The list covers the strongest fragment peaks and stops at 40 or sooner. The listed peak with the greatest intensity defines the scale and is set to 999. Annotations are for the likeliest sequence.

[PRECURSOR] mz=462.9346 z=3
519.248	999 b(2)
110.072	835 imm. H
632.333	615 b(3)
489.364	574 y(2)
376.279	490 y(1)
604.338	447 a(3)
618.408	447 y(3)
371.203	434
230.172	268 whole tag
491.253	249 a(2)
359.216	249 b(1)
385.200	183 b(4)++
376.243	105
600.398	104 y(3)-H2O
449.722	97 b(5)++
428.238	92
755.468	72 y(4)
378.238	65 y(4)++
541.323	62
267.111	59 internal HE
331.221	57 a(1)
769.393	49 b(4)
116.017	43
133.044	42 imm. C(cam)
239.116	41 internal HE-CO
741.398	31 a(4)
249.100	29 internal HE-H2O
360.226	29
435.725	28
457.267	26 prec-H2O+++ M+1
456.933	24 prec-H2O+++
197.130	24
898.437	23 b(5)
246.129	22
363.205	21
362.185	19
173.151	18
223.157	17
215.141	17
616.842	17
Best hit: [TMT6plex]-EC[Carbamidomethyl]LHELK[TMT6plex] (99%)
Mods: a TMT 6/10/11-plex tag on the N-terminus, carbamidomethylation on C2 and a TMT 6/10/11-plex tag on K7
Mass error: +5.5 ppm
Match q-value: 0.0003
Source protein: Ketol-acid reductoisomerase (NADP(+)) (ilvC, B8FU98)
Protein's organism: Desulfitobacterium hafniense
Precursor neutral mass: 1385.782 Da
Termini: one end was not made by the enzyme
Order not fixed by the main ion series: none

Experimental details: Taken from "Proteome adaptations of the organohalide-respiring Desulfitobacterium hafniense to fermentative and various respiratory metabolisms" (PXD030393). The material is from Desulfitobacterium hafniense DCB-2. Experimental condition: strain: DCB-2; material: cells; extract: OFF-Gel peptide fraction; fraction: 05. Enzyme: trypsin. The peptide ions were fragmented by HCD; the mass spectrometer was Orbitrap Fusion Lumos.